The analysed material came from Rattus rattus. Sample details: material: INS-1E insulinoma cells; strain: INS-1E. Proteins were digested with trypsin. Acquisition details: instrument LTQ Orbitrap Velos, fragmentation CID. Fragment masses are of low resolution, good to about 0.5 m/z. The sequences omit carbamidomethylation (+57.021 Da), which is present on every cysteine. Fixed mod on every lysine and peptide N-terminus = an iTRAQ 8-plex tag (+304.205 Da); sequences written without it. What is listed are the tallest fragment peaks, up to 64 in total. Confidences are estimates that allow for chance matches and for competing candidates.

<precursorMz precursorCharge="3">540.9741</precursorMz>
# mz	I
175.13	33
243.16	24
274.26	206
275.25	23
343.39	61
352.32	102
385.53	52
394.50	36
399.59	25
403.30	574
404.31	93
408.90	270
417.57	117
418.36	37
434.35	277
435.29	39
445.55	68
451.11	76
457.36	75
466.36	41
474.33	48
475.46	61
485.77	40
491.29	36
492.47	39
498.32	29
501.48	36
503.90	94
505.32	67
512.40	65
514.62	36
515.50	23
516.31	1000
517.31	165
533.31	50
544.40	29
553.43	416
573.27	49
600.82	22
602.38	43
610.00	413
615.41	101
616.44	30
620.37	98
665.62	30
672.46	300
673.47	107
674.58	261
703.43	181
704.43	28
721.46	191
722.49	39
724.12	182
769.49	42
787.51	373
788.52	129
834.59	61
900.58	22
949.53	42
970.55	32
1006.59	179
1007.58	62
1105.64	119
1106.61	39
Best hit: EVSTLDGVLEVR, 99%
Monoisotopic mass: 1619.9037 Da
Intensity explained: 82%
Bonds covered: 11 of 11
Measured neutral mass: 1619.900 Da
Order not fixed by the main ion series: none
Assignments: y1 +R 175.13 | y2 +V 274.26 | y3 +E 403.30 | y4 +L 516.31 | y5 +V 615.41 | y6 +G 672.46 | y7 +D 787.51 | y7²⁺ 394.50 | y8 +L 900.58 | y9²⁺ +T 501.48 | b1 +E 434.35 | b2 +V 533.31 | b3 +S 620.37 | b4 +T 721.46 | b5 +L 834.59 | b6 +D 949.53 | b6²⁺ 475.46 | b7 +G 1006.59 | b7²⁺ 503.90 | b8 +V 1105.64 | b8²⁺ 553.43 | b9²⁺ +L 610.00 | b10²⁺ +E 674.58 | b11²⁺ +V 724.12 | y4-H2O 498.32 | y7-H2O 769.49 | b3-H2O 602.38 | b4-H2O 703.43 | b6-H2O²⁺ 466.36 | a2 505.32 | y3 13C 404.31 | b1 13C 435.29 | y4 13C 517.31 | y5 13C 616.44 | y6 13C 673.47 | b4-H2O 13C 704.43 | b4 13C 722.49 | y7 13C 788.52 | b7 13C 1007.58 | b8 13C 1106.61